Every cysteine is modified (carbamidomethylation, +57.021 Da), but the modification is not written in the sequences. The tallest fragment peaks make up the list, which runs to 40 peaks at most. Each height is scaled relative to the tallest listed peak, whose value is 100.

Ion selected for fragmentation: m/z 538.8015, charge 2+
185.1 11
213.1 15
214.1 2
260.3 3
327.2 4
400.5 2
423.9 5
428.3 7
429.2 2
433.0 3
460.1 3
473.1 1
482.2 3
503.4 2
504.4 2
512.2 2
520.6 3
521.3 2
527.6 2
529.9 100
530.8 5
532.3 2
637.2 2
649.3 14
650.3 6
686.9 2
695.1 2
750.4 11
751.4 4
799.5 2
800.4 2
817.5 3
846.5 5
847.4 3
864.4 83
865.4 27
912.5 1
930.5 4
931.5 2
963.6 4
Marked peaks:
mz,ion
260.3,y2
649.3,y5
750.4,y6
864.4,y7
433.0,y7^2
963.6,y8
213.1,b2
327.2,b3
428.3,b4
817.5,b7
930.5,b8
846.5,y7-H2O
423.9,y7-H2O^2
799.5,b7-H2O
912.5,b8-H2O
185.1,a2
529.9,prec-H2O^2
429.2,b4 M+1
650.3,y5 M+1
751.4,y6 M+1
865.4,y7 M+1
931.5,b8 M+1
Interpretation: IVNTPYEIK
Posterior probability: 99%
Formula: C50H81N11O15; Monoisotopic mass: 1075.5914 Da; Error: -2.7 ppm; Matched intensity: 89%; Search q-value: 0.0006; Source protein: Transmembrane 9 superfamily member (A0A8W8J331)

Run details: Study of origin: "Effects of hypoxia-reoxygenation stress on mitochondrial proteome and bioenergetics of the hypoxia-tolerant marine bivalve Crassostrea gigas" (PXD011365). The biological source of the sample is Magallana gigas. The sample: material: gill mitochondria; extract: phosphoprotein-enriched mitochondrial proteins. Digestion: trypsin. Expect fragment mass errors of up to 0.5 m/z.